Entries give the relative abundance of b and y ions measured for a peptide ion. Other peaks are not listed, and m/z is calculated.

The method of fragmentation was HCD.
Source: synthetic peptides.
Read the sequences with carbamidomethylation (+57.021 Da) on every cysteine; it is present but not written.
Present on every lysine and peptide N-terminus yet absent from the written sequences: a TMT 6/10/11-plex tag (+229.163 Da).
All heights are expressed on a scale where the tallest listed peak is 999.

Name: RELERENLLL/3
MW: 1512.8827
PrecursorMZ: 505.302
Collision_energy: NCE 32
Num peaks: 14
132.102 420 y1
193.639 20 b1^2+
245.186 180 y2
258.161 100 b2^2+
379.224 120 b4^2+
386.271 20 b1
457.274 60 b5^2+
500.295 100 y8^2+
521.796 60 b6^2+
578.817 380 b7^2+
635.359 999 b8^2+
691.901 639 b9^2+
757.457 60 y6
999.583 60 y8

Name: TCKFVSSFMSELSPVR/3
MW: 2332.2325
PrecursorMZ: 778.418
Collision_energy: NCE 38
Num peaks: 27
175.119 999 y1
331.218 260 b1
371.240 210 y3
424.757 330 b3^2+
458.272 280 y4
498.291 839 b4^2+
547.825 799 b5^2+
571.356 529 y5
591.341 400 b6^2+
634.857 619 b7^2+
700.399 140 y6
708.391 529 b8^2+
773.912 350 b9^2+
787.431 360 y7
817.428 330 b10^2+
881.949 509 b11^2+
918.471 260 y8
922.003 60 y14^2+
938.491 170 b12^2+
982.007 150 b13^2+
1002.018 110 y15^2+
1065.540 130 y9
1080.068 150 b15^2+
1152.572 180 y10
1239.604 390 y11
1338.672 130 y12
1485.741 90 y13

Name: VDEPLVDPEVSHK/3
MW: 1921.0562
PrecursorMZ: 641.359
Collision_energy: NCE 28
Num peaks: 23
257.171 80 y2^2+
300.687 90 y3^2+
329.239 20 b1
350.221 100 y4^2+
376.276 110 y1
414.742 20 y5^2+
444.266 50 b2
463.269 999 y6^2+
513.335 130 y2
520.782 80 y7^2+
570.317 20 y8^2+
573.308 120 b3
600.367 230 y3
670.361 20 b4
675.385 20 y10^2+
699.435 70 y4
783.445 130 b5
828.478 20 y5
882.513 100 b6
925.530 70 y6
997.540 400 b7
1040.557 30 y7
1223.636 30 b9